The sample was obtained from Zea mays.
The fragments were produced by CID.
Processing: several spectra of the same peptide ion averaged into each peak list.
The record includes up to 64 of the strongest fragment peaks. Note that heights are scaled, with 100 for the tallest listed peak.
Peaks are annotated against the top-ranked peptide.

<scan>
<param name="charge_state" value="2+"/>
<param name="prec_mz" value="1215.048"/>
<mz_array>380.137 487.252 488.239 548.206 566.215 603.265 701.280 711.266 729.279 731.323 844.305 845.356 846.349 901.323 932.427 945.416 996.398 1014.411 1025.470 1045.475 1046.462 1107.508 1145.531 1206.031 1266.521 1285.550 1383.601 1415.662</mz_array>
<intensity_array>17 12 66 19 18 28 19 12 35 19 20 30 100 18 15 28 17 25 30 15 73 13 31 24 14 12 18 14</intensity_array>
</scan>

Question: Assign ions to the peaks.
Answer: 488.239 y4, 603.265 y5 +D, 731.323 y6 +Q, 846.349 y7 +D, 945.416 y8 +V, 1046.462 y9 +T, 1145.531 y10 +V, 1415.662 y13 +GNV, 932.427 y17²⁺, 1025.470 y18²⁺ +W, 380.137 b3 +ESY, 566.215 b4 +W, 729.279 b5 +Y, 844.305 b6 +N[Deamidated], 901.323 b7 +G, 1014.411 b8 +I, 1383.601 b12, 548.206 b4-H2O, 711.266 b5-H2O, 996.398 b8-H2O, 1266.521 b11-H2O, 701.280 a5, 1206.031 precursor-H2O²⁺

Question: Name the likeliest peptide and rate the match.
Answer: ESYWYN[Deamidated]GIGNVVTVDQDPN[Deamidated]TR
Probability correct: 98%

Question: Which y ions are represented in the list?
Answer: y4, y5, y6, y7, y8, y9, y10, y13, y17 and y18.

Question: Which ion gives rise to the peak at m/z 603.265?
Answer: It is y5 at m/z 603.265: the last 5 residues (DPNTR), charge 1+.

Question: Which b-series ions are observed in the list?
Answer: b3, b4, b5, b6, b7, b8 and b12.

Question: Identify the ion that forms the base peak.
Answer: The annotation at m/z 846.349 is y7, which stands for the last 7 residues (DQDPNTR), charge 1+.